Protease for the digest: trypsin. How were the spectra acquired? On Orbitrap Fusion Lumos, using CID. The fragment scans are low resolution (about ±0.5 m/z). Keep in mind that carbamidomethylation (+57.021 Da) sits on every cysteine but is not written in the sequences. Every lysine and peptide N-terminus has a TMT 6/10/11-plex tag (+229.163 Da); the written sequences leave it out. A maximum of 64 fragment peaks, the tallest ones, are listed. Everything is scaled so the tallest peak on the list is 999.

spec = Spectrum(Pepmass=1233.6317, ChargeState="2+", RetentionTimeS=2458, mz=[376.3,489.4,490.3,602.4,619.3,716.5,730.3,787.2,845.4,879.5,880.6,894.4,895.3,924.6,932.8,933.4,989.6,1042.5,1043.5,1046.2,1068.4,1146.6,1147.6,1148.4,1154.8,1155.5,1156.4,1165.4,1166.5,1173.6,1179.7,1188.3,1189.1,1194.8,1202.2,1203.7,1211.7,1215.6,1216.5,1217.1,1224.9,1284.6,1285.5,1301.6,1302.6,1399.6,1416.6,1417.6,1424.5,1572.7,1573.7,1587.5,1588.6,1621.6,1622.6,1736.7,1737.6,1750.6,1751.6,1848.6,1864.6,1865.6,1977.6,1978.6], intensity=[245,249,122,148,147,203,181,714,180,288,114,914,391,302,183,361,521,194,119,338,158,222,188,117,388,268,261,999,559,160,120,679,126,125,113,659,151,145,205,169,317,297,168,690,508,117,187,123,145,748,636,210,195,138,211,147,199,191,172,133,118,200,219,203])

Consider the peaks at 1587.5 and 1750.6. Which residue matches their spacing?
Taking the difference yields 163.1, in agreement with tyrosine (Y), residue mass 163.1.

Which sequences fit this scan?
LFECDRDQMYYNLLK
Reliability: 99%

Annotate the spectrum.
{"b7": 1165.4, "b5": 894.4, "y10": 1572.7, "y10^2+": 787.2, "y8": 1301.6, "y10 13C": 1573.7, "b7 13C": 1166.5, "y8 13C": 1302.6, "b5 13C": 895.3, "b14^2+": 1046.2, "precursor-H2O^2+": 1224.9, "y12^2+": 924.6, "y8-NH3": 1284.6, "y5": 879.5, "y2": 489.4, "y1": 376.3, "b13": 1977.6, "b10": 1587.5, "b13 13C": 1978.6, "y4": 716.5, "b10 13C": 1588.6, "y6": 1042.5, "b11": 1750.6, "y9": 1416.6, "b12^2+": 932.8, "b11 13C": 1751.6, "y8-NH3 13C": 1285.5, "y7": 1173.6, "y3": 602.4, "b3": 619.3, "b9": 1424.5, "y9 13C": 1417.6, "y6 13C": 1043.5, "b12": 1864.6, "y9-NH3": 1399.6, "y5 13C": 880.6}

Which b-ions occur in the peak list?
b3, b5, b7, b9, b10, b11, b12, b13 and b14.

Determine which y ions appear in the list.
y1, y2, y3, y4, y5, y6, y7, y8, y9, y10 and y12.

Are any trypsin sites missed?
1 missed, following R6.

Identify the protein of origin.
Leucine-rich PPR motif-containing protein, mitochondrial (LRPPRC, P42704), residues 949 to 963.